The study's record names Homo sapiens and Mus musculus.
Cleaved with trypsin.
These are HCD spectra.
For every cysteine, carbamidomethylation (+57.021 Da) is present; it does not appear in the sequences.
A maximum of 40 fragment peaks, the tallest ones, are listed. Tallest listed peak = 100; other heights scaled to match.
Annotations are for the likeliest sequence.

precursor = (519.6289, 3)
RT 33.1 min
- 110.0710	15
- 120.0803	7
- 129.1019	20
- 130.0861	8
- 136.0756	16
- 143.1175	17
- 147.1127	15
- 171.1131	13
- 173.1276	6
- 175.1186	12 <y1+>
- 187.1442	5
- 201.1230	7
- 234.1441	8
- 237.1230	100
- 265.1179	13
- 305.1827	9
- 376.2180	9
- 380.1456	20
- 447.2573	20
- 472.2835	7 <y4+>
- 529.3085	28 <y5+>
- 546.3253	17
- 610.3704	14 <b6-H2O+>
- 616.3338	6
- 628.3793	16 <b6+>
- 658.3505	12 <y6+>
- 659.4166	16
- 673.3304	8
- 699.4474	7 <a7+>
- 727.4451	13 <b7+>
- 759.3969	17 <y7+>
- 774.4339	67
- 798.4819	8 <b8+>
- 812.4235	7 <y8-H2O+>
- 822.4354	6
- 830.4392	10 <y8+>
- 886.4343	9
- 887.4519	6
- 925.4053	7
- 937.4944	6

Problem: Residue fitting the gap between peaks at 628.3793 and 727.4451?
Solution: The gap comes to 99.0658. The residue that fits is valine (V), residue mass 99.0684.

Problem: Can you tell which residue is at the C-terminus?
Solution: Arginine, symbol R.

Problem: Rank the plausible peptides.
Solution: RLASISVATEGPVTR [99%]
Likely also present: TYDLVAAASK (2+), giving y1+ 147.1127, y2+ 234.1441, b2+ 265.1179, y3+ 305.1827, y4+ 376.2180, b3+ 380.1456, y5+ 447.2573, y6+ 546.3253, y8+ 774.4339, y9+ 937.4944